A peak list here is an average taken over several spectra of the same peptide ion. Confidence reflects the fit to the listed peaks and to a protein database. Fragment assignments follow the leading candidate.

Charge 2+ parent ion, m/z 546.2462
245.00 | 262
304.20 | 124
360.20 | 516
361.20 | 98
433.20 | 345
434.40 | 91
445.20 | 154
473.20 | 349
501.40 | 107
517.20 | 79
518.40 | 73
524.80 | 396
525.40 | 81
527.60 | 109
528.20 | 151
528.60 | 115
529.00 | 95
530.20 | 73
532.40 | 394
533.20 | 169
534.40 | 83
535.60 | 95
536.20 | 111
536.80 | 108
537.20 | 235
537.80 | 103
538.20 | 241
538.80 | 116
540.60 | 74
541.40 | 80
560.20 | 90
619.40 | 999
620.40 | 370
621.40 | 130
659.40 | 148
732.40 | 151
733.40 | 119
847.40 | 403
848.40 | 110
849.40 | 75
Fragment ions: b2 at 245.00, y2 at 304.20, b3 at 360.20, b3 M+1 at 361.20, y3 at 433.20, y3 M+1 at 434.40, b4 at 473.20, y4 at 532.40, parent-18^2 at 537.20, b5 at 560.20, y5 at 619.40, y5 M+1 at 620.40, b6 at 659.40, y6 at 732.40, y7 at 847.40, y7 M+1 at 848.40
Peptide call: DEDLSVEER - 0.99
Matched intensity: 61% | Cleavages seen: 6 of 8 | Order not shown by the fragments: D1-E2, E8-R9

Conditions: Derived from Danio rerio. Peptides were fragmented with CID. The fragment scans are low resolution (about ±0.5 m/z).